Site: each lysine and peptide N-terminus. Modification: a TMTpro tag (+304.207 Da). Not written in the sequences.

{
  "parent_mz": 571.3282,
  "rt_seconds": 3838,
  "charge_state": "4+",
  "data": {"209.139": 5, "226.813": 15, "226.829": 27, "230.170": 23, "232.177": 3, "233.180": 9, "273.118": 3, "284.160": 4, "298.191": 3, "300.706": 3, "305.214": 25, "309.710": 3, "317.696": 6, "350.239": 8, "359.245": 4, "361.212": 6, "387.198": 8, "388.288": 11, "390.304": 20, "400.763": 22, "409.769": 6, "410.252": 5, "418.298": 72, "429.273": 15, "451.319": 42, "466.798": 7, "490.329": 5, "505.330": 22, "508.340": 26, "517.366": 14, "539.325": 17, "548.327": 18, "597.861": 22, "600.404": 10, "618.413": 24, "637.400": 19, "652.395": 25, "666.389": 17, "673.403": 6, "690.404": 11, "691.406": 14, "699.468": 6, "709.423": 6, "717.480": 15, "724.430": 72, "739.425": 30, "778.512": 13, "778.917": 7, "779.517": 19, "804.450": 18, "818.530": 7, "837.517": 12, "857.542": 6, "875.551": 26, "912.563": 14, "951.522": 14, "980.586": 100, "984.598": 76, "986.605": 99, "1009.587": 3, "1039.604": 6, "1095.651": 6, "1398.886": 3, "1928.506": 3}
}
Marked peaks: 387.198: y3, 410.252: y4^2+, 466.798: y5^2+, 1095.651: y6, 548.327: y6^2+, 597.861: y7^2+, 666.389: y8^2+, 418.298: b1, 690.404: b4, 804.450: b5, 951.522: b6, 273.118: y2-NH3, 539.325: y6-H2O^2+, 390.304: a1, 305.214: intact tag
Possible peptides:
1) LTGNNFHVYLKPDR (high, 99%)
Modifications: only the fixed ones; Monoisotopic mass: 2281.2828 Da; Mass error: +0.4 ppm; Share of listed intensity explained: 23%; Observed mass: 2281.284 Da; Residues whose order the peaks leave open: T2-N4, P12-R14
Likely also present: LVTVTGVSGSGK/3 at m/z 571.68, with 451.319: y1, 508.340: y2, 517.366: b2, 618.413: b3, 652.395: y4, 717.480: b4, 739.425: y5, 818.530: b5, 875.551: b6

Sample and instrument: Protease for the digest: trypsin. Which instrument? Orbitrap Fusion Lumos.